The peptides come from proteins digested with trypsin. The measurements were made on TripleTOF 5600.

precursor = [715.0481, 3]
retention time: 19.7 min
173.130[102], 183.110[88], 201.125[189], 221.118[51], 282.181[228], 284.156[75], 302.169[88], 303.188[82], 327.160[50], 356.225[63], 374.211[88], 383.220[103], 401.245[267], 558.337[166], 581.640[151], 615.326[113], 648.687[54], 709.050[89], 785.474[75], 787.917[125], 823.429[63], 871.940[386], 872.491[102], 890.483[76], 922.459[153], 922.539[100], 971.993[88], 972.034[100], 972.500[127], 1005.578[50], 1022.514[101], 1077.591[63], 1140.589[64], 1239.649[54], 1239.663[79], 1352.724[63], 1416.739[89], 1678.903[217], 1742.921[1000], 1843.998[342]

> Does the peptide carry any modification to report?
Yes. Reportable: oxidation on M12.

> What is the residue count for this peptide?
The peptide has 21 residues.

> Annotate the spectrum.
y3 +AGR 303.188
y4 +A 374.211
y6 +LA 558.337
y8 +QV 785.474
y9 +H 922.539
y11 +AM[Oxidation] 1140.589
y13 +LY 1416.739
y15^2 +TG 787.917
y16^2 +A 823.429
y17 +P 1742.921
y17^2 871.940
y18 +T 1843.998
y18^2 922.459
y18^3 615.326
y19^2 +V 971.993
y20^2 +T 1022.514
b2 +VT 201.125
b4 +VT 401.245
y12-CH4SO 1239.663
y17-CH4SO 1678.903
y18-CH4SO^2 890.483
b2-H2O 183.110
b3-H2O 282.181
b4-H2O 383.220
a2 173.130
p-H2O^3 709.050
TVT-H2O internal 284.156
TVT internal 302.169
y19^2 isotope 972.500

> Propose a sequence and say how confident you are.
VTVTPATGLYAM[Oxidation]HQVLAAAGR
Posterior probability: 99%